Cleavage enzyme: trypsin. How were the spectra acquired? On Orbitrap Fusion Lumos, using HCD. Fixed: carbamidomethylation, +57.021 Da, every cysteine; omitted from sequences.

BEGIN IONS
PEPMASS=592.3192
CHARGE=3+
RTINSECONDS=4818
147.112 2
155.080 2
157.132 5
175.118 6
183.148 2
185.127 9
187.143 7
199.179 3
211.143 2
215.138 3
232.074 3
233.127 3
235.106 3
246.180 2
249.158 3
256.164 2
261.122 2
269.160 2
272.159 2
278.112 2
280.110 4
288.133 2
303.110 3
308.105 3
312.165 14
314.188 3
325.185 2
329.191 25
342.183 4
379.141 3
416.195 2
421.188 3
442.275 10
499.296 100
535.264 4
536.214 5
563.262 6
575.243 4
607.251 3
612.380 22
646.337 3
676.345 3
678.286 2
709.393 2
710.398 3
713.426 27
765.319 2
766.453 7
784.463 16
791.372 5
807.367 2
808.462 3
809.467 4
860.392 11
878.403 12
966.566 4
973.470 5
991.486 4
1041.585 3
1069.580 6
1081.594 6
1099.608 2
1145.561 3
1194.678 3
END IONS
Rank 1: LAACFLDSLATLGLPGR
Probability: 0.99
PTMs: only the fixed ones | Molecular formula: C79H131N21O23S | Error: -5.0 ppm | Intensity explained: 84% | Bond coverage: 14 of 16 | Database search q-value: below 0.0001
Marked peaks:
175.118 → y1
329.191 → y3
442.275 → y4
499.296 → y5
612.380 → y6
713.426 → y7
784.463 → y8
1099.608 → y11
185.127 → b2
256.164 → b3
416.195 → b4
563.262 → b5
676.345 → b6
791.372 → b7
878.403 → b8
991.486 → b9
312.165 → y3-NH3
766.453 → y8-H2O
966.566 → y10-H2O
1081.594 → y11-H2O
1194.678 → y12-H2O
860.392 → b8-H2O
973.470 → b9-H2O
1145.561 → b11-H2O
157.132 → a2
535.264 → a5
155.080 → int(PG)
183.148 → int(LP-CO)
187.143 → int(TL-CO)
211.143 → int(LP)
215.138 → int(TL)
232.074 → int(AC)
272.159 → int(SLA)
280.110 → int(CF-CO)
303.110 → int(AAC)
308.105 → int(CF)
325.185 → int(GLPG)
379.141 → int(ACF)
421.188 → int(CFL)
536.214 → int(CFLD)